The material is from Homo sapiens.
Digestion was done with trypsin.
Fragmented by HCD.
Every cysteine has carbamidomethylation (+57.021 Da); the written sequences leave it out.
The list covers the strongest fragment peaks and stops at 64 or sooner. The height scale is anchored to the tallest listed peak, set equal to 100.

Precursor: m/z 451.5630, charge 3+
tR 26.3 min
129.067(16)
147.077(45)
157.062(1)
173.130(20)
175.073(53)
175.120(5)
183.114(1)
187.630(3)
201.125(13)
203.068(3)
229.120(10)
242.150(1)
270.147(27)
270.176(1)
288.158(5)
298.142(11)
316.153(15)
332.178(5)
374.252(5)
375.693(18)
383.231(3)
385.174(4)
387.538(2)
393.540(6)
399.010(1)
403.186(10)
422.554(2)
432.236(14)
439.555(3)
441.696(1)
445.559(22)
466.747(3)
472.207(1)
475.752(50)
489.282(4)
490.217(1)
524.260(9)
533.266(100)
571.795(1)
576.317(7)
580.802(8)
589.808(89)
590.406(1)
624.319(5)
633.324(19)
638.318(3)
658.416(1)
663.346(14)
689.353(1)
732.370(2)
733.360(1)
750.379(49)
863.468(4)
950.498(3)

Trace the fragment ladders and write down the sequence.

A precursor at m/z 451.5630 with charge 3+ means a neutral mass of 1351.667 Da.

y series, reading in from the C-terminus, initial value water plus a proton (19.018):
y1 175.120: +156.102 = R
y3 374.252: +199.132 = tentatively A + K, order unknown
y4 489.282: +115.030 = D
y5 576.317: +87.035 = S
y6 663.346: +87.029 = S
y7 750.379: +87.033 = S
y8 863.468: +113.089 = L/I
y9 950.498: +87.030 = S
The gap from the last y ion to the whole peptide (MH+) is 402.18, which corresponds to an unassigned stretch

b series | from N-terminus | start H+ (1.007):
b2 175.073: +174.066 = tentatively S + S
b3 288.158: +113.085 = L/I
b4 403.186: +115.028 = tentatively D
b5 490.217: +87.031 = S

Putting the steps together: <gap 174.066>L<gap 115.028>SLSSSD<gap 199.132>R. This is not a full sequence. L = Leu or Ile.

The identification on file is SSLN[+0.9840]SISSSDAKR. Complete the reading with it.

- SS: calculated 174.064, observed 174.066
- N[+0.9840]: calculated 115.027, observed 115.028
- AK: calculated 199.132, observed 199.132
The whole peptide comes to 1351.658 Da, against 1351.667 measured.

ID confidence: 0.99
Ions assigned:
| m/z | ion |
|---|---|
| 147.077 | a2 |
| 157.062 | b2-H2O |
| 173.130 | internal-SL-CO |
| 175.073 | b2 |
| 175.120 | y1 |
| 183.114 | internal-SL-H2O |
| 187.630 | y3++ |
| 201.125 | internal-SL |
| 203.068 | internal-N[+0.9840]S |
| 229.120 | internal-LN[+0.9840] |
| 270.147 | b3-H2O |
| 288.158 | b3 |
| 298.142 | internal-SLN[+0.9840]-H2O |
| 316.153 | internal-SLN[+0.9840] |
| 332.178 | y6++ |
| 374.252 | y3 |
| 375.693 | y7++ |
| 385.174 | b4-H2O |
| 393.540 | y11+++ |
| 403.186 | b4 |
| 422.554 | y12+++ |
| 432.236 | y8++ |
| 445.559 | parent-H2O+++ |
| 466.747 | y9-H2O++ |
| 472.207 | b5-H2O |
| 475.752 | y9++ |
| 489.282 | y4 |
| 490.217 | b5 |
| 524.260 | y10-H2O++ |
| 533.266 | y10++ |
| 576.317 | y5 |
| 580.802 | y11-H2O++ |
| 589.808 | y11++ |
| 624.319 | y12-H2O++ |
| 633.324 | y12++ |
| 663.346 | y6 |
| 732.370 | y7-H2O |
| 750.379 | y7 |
| 863.468 | y8 |
| 950.498 | y9 |